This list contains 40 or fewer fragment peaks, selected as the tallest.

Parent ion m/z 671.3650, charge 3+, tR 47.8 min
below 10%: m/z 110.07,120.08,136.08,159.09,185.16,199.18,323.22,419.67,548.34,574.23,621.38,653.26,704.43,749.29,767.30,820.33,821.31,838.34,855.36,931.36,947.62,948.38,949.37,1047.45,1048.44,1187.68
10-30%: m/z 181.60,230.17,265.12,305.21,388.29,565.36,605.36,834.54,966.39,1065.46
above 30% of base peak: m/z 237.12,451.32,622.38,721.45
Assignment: TYSWDNAQVILVGNK[TMTpro] (50%); or TYSWDNAQVLLVGNK[TMTpro] (50%)
The I/L forms fit the peaks equally well.
Fragment assignments for the leading candidate: 136.08 (Imm-Y) | 159.09 (Imm-W) | 237.12 (a2) | 265.12 (b2) | 305.21 (intact tag) | 451.32 (y1) | 548.34 (y2-NH3) | 565.36 (y2) | 605.36 (y3-NH3) | 622.38 (y3) | 653.26 (b5) | 704.43 (y4-NH3) | 721.45 (y4) | 749.29 (b6-H2O) | 767.30 (b6) | 820.33 (b7-H2O) | 821.31 (b7-NH3) | 834.54 (y5) | 838.34 (b7) | 947.62 (y6) | 948.38 (b8-H2O) | 949.37 (b8-NH3) | 966.39 (b8) | 1047.45 (b9-H2O) | 1048.44 (b9-NH3) | 1065.46 (b9)

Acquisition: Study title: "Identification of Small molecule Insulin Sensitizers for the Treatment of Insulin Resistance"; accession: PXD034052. The biological source of the sample is Mus musculus. Conditions of this sample: multiplex: pooled TMTpro-16plex channels of mixed experimental conditions. Digestion: trypsin. Setup: Orbitrap Eclipse, HCD.